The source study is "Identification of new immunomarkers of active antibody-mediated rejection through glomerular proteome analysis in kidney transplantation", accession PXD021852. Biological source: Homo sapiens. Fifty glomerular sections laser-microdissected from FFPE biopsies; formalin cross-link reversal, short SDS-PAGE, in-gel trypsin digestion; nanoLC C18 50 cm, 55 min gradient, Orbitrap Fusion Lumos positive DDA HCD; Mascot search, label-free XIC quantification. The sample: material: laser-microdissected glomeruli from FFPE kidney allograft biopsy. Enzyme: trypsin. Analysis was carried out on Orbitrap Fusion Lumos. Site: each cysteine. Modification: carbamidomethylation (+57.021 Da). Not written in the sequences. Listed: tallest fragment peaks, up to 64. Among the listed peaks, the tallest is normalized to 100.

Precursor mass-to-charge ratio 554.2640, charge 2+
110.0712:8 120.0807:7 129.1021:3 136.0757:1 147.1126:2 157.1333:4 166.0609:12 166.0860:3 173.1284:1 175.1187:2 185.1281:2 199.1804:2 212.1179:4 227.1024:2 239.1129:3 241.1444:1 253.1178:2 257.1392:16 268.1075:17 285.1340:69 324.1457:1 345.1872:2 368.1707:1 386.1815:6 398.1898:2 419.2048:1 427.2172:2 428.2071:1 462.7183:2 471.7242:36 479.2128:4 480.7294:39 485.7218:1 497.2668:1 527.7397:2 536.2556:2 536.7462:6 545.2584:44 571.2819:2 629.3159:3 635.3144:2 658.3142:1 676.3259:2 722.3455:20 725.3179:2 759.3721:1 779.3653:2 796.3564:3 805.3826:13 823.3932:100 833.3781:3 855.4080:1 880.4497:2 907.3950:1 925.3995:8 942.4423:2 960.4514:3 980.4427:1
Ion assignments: y1+ +F = 166.0860; y2+ +S = 253.1178; y4+ +PE = 479.2128; y5+ +R = 635.3144; y6+ +S = 722.3455; y7+ +T = 823.3932; y8+ +H = 960.4514; y8++ = 480.7294; b2+ +FH = 285.1340; b3+ +T = 386.1815; b5+ +SR = 629.3159; b7+ +PE = 855.4080; b7++ = 428.2071; b8+ +S = 942.4423; b8++ = 471.7242; y7-H2O+ = 805.3826; b3-H2O+ = 368.1707; b7-H2O++ = 419.2048; b8-H2O++ = 462.7183; a2+ = 257.1392; prec-H2O++ = 545.2584; PE internal = 227.1024; HT internal = 239.1129; TSR internal = 345.1872; imm H = 110.0712; imm F = 120.0807
Best match: FHTSRPESF
Match probability: 99%
PTMs: none | Chemical formula: C50H70N14O15 | Monoisotopic mass: 1106.5145 Da | Backbone bonds with an ion: 7 of 8